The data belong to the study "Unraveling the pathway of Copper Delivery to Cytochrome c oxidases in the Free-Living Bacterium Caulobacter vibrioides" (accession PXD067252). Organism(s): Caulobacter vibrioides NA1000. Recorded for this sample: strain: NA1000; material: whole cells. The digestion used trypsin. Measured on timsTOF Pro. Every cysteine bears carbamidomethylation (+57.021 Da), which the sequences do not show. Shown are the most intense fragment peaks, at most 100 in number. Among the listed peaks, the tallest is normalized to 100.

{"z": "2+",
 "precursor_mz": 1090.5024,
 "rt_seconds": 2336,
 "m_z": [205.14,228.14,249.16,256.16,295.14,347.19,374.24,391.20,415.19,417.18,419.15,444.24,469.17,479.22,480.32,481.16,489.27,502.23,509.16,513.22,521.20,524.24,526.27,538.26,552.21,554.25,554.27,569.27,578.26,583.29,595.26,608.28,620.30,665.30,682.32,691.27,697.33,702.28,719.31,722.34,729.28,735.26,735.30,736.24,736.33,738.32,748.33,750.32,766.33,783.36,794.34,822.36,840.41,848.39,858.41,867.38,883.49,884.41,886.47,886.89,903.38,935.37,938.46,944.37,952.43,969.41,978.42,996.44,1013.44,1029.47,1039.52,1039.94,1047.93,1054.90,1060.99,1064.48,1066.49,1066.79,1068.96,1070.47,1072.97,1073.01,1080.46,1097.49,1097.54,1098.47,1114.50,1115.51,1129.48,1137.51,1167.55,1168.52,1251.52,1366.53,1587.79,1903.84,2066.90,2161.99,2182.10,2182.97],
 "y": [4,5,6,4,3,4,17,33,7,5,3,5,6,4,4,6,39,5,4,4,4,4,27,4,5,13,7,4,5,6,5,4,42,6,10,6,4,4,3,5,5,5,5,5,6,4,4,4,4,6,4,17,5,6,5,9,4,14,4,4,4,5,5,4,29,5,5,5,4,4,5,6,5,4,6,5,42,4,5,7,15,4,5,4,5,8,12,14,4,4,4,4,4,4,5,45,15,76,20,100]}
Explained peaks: 374.24 -> y4+ | 489.27 -> y5+ +N[+0.9840] | 620.30 -> y6+ +M | 822.36 -> y8+ +SD | 1066.49 -> y10+ +PF | 1167.55 -> y11+ +T | 1903.84 -> y18+ | 952.43 -> y18++ | 2066.90 -> y19+ +Y | 391.20 -> b3+ +LYN | 554.25 -> b4+ +Y | 682.32 -> b6+ +GA | 783.36 -> b7+ +T | 884.41 -> b8+ +T | 1013.44 -> b9+ +E | 1114.50 -> b10+ +T | 886.89 -> y17-NH3++ | 665.30 -> b6-NH3+ | 766.33 -> b7-NH3+ | 867.38 -> b8-NH3+ | 996.44 -> b9-NH3+ | 1097.49 -> b10-NH3+ | 249.16 -> a2+ | 526.27 -> a4+ | 228.14 -> int(GLG) | 417.18 -> int(MN[+0.9840]GL)
ID: LYNYGATTETPFSDMN[+0.9840]GLGK
Match confidence: more likely than not
Measured neutral mass: 2178.990 Da